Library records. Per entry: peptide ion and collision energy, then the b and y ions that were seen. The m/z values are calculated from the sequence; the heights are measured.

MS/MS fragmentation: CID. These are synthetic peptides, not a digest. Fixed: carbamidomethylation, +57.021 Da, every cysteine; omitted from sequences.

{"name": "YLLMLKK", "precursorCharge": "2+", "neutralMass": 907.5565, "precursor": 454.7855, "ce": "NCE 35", "ions": [[147.113, 2, "y_1"], [275.208, 2, "y_2"], [277.155, 30, "b_2"], [316.712, 1, "y_5(2+)"], [373.254, 3, "y_6(2+)"], [388.292, 6, "y_3"], [390.239, 7, "b_3"], [519.332, 20, "y_4"], [521.279, 4, "b_4"], [632.416, 100, "y_5"], [634.363, 6, "b_5"], [745.500, 7, "y_6"], [762.458, 2, "b_6"]]}

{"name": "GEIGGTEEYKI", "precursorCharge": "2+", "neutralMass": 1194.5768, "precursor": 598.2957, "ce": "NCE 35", "ions": [[187.071, 7, "b_2"], [260.197, 31, "y_2"], [300.155, 14, "b_3"], [341.176, 3, "y_5(2+)"], [357.177, 8, "b_4"], [414.198, 4, "b_5"], [423.260, 16, "y_3"], [505.264, 100, "y_9(2+)"], [515.246, 10, "b_6"], [532.748, 34, "b_10(2+)"], [552.303, 8, "y_4"], [569.785, 10, "y_10(2+)"], [644.289, 6, "b_7"], [681.345, 9, "y_5"], [773.331, 12, "b_8"], [782.393, 6, "y_6"], [839.415, 22, "y_7"], [896.436, 69, "y_8"], [936.395, 58, "b_9"], [1009.520, 17, "y_9"], [1064.490, 24, "b_10"]]}

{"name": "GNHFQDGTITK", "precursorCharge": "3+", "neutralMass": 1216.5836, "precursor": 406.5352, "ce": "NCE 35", "ions": [[147.113, 11, "y_1"], [155.069, 2, "b_3(2+)"], [172.072, 5, "b_2"], [181.126, 6, "y_3(2+)"], [228.603, 5, "b_4(2+)"], [231.650, 6, "y_4(2+)"], [248.160, 25, "y_2"], [260.160, 3, "y_5(2+)"], [292.632, 100, "b_5(2+)"], [309.131, 26, "b_3"], [317.674, 6, "y_6(2+)"], [350.146, 52, "b_6(2+)"], [361.245, 69, "y_3"], [378.657, 12, "b_7(2+)"], [381.703, 12, "y_7(2+)"], [429.180, 14, "b_8(2+)"], [455.237, 6, "y_8(2+)"], [456.199, 14, "b_4"], [462.292, 35, "y_4"], [485.723, 3, "b_9(2+)"], [519.314, 63, "y_5"], [523.767, 8, "y_9(2+)"], [536.246, 12, "b_10(2+)"], [580.788, 3, "y_10(2+)"], [584.258, 15, "b_5"], [634.341, 95, "y_6"], [699.284, 6, "b_6"], [756.306, 3, "b_7"], [857.354, 2, "b_8"]]}

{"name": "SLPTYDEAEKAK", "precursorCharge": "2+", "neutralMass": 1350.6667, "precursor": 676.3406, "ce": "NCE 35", "ions": [[346.245, 2, "y_3"], [477.232, 3, "y_8(2+)"], [527.756, 1, "y_9(2+)"], [546.325, 2, "y_5"], [567.769, 8, "b_10(2+)"], [576.283, 100, "y_10(2+)"], [790.394, 5, "y_7"], [953.457, 6, "y_8"], [1006.436, 1, "b_9"], [1054.505, 2, "y_9"], [1151.558, 7, "y_10"], [1205.568, 1, "b_11"]]}

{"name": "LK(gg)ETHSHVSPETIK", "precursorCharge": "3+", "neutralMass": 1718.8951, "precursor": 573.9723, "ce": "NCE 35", "ions": [[243.140, 3, "b_3(2+)"], [260.197, 4, "y_2"], [356.229, 11, "b_2"], [361.245, 14, "y_3"], [362.193, 4, "b_5(2+)"], [405.709, 3, "b_6(2+)"], [455.753, 23, "y_8(2+)"], [474.238, 40, "b_7(2+)"], [485.272, 13, "b_3"], [490.287, 8, "y_4"], [499.269, 20, "y_9(2+)"], [523.773, 50, "b_8(2+)"], [567.289, 6, "b_9(2+)"], [567.799, 22, "y_10(2+)"], [586.320, 2, "b_4"], [587.340, 16, "y_5"], [618.323, 22, "y_11(2+)"], [674.372, 100, "y_6"], [680.336, 14, "b_11(2+)"], [682.844, 63, "y_12(2+)"], [723.378, 19, "b_5"], [730.860, 16, "b_12(2+)"], [773.440, 46, "y_7"], [787.402, 10, "b_13(2+)"], [803.913, 32, "y_13(2+)"], [810.410, 9, "b_6"], [910.499, 8, "y_8"], [947.469, 3, "b_7"], [997.531, 5, "y_9"], [1046.538, 3, "b_8"], [1133.570, 3, "b_9"], [1134.590, 2, "y_10"]]}

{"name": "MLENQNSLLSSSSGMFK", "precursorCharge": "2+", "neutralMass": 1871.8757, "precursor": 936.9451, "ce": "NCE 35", "ions": [[294.181, 5, "y_2"], [374.174, 5, "b_3"], [425.222, 5, "y_3"], [482.243, 9, "y_4"], [488.217, 4, "b_4"], [528.773, 1, "y_10(2+)"], [569.275, 11, "y_5"], [572.289, 1, "y_11(2+)"], [616.276, 13, "b_5"], [656.307, 21, "y_6"], [693.340, 2, "y_13(2+)"], [730.319, 8, "b_6"], [743.339, 35, "y_7"], [750.362, 9, "y_14(2+)"], [814.883, 19, "y_15(2+)"], [817.351, 12, "b_7"], [830.371, 100, "y_8"], [871.425, 9, "y_16(2+)"], [930.435, 1, "b_8"], [943.455, 24, "y_9"], [1043.519, 16, "b_9"], [1056.539, 19, "y_10"], [1130.551, 7, "b_10"], [1143.571, 21, "y_11"], [1217.583, 3, "b_11"], [1257.614, 24, "y_12"], [1304.615, 3, "b_12"], [1385.673, 9, "y_13"], [1391.647, 2, "b_13"], [1448.669, 3, "b_14"], [1499.716, 15, "y_14"], [1579.709, 5, "b_15"], [1628.758, 3, "y_15"], [1726.777, 4, "b_16"]]}

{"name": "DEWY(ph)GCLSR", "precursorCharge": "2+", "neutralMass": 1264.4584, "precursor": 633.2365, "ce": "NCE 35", "ions": [[245.077, 6, "b_2"], [262.151, 11, "y_2"], [268.136, 2, "y_4(2+)"], [296.647, 1, "y_5(2+)"], [375.235, 14, "y_3"], [418.162, 6, "y_6(2+)"], [431.156, 12, "b_3"], [511.202, 100, "y_7(2+)"], [535.266, 9, "y_4"], [575.723, 15, "y_8(2+)"], [592.287, 57, "y_5"], [674.186, 22, "b_4"], [731.207, 4, "b_5"], [835.317, 50, "y_6"], [891.238, 11, "b_6"], [1004.322, 15, "b_7"], [1021.396, 21, "y_7"], [1091.354, 6, "b_8"]]}

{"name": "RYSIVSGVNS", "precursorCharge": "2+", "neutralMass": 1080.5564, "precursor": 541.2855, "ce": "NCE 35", "ions": [[220.093, 24, "y_2"], [319.161, 2, "y_3"], [320.172, 1, "b_2"], [353.698, 2, "b_6(2+)"], [376.183, 6, "y_4"], [382.208, 4, "b_7(2+)"], [407.204, 3, "b_3"], [431.743, 51, "b_8(2+)"], [463.215, 34, "y_5"], [488.764, 100, "b_9(2+)"], [520.288, 14, "b_4"], [562.283, 11, "y_6"], [619.356, 66, "b_5"], [675.367, 2, "y_7"], [706.388, 20, "b_6"], [762.399, 1, "y_8"], [763.410, 21, "b_7"], [862.478, 99, "b_8"], [976.521, 4, "b_9"]]}

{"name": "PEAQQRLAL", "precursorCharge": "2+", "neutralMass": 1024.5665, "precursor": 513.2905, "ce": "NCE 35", "ions": [[203.139, 4, "y_2"], [227.103, 19, "b_2"], [298.140, 10, "b_3"], [355.683, 20, "b_6(2+)"], [400.243, 4, "y_7(2+)"], [412.225, 36, "b_7(2+)"], [426.198, 8, "b_4"], [447.743, 100, "b_8(2+)"], [472.324, 10, "y_4"], [554.257, 3, "b_5"], [600.383, 16, "y_5"], [710.358, 8, "b_6"], [728.441, 13, "y_6"], [799.478, 43, "y_7"], [823.442, 8, "b_7"], [894.479, 6, "b_8"], [928.521, 8, "y_8"]]}

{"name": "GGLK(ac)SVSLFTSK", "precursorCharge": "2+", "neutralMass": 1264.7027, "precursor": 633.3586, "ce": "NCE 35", "ions": [[228.134, 6, "b_3"], [234.145, 6, "y_2"], [335.193, 20, "y_3"], [336.190, 2, "b_7(2+)"], [398.240, 34, "b_4"], [482.261, 29, "y_4"], [485.272, 13, "b_5"], [519.795, 32, "y_9(2+)"], [576.337, 20, "y_10(2+)"], [584.340, 23, "b_6"], [595.345, 16, "y_5"], [604.848, 1, "y_11(2+)"], [671.372, 6, "b_7"], [682.377, 74, "y_6"], [781.445, 33, "y_7"], [784.456, 10, "b_8"], [868.477, 100, "y_8"], [931.525, 13, "b_9"], [1032.572, 7, "b_10"], [1038.583, 10, "y_9"], [1119.604, 3, "b_11"]]}

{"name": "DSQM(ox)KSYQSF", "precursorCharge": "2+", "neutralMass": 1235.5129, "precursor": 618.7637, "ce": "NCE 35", "ions": [[253.118, 61, "y_2"], [331.125, 2, "b_3"], [381.177, 16, "y_3"], [428.679, 2, "b_7(2+)"], [478.160, 19, "b_4"], [492.708, 28, "b_8(2+)"], [517.734, 63, "y_8(2+)"], [536.224, 100, "b_9(2+)"], [544.240, 14, "y_4"], [606.255, 13, "b_5"], [631.272, 8, "y_5"], [693.287, 17, "b_6"], [759.367, 17, "y_6"], [856.351, 28, "b_7"], [906.403, 10, "y_7"], [984.409, 92, "b_8"], [1071.441, 6, "b_9"]]}